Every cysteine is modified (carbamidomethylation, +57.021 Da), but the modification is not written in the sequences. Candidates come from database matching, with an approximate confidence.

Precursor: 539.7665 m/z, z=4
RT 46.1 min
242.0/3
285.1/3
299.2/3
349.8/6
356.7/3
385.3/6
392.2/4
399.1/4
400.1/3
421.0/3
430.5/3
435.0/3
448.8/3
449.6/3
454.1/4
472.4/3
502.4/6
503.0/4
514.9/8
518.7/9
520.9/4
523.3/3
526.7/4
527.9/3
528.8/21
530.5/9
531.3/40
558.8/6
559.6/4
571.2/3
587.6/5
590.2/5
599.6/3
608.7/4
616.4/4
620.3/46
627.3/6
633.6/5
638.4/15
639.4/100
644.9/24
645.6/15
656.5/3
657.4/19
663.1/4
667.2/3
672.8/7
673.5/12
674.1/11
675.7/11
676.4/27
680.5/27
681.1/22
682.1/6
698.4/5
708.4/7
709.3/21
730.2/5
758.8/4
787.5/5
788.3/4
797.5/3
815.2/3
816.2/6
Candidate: none found

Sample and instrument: Sample organism: Homo sapiens. Proteolytic enzyme: trypsin. Fragment spectra were generated by CID and measured on LTQ Orbitrap. Fragments were measured at unit resolution, so match them within 0.5 m/z.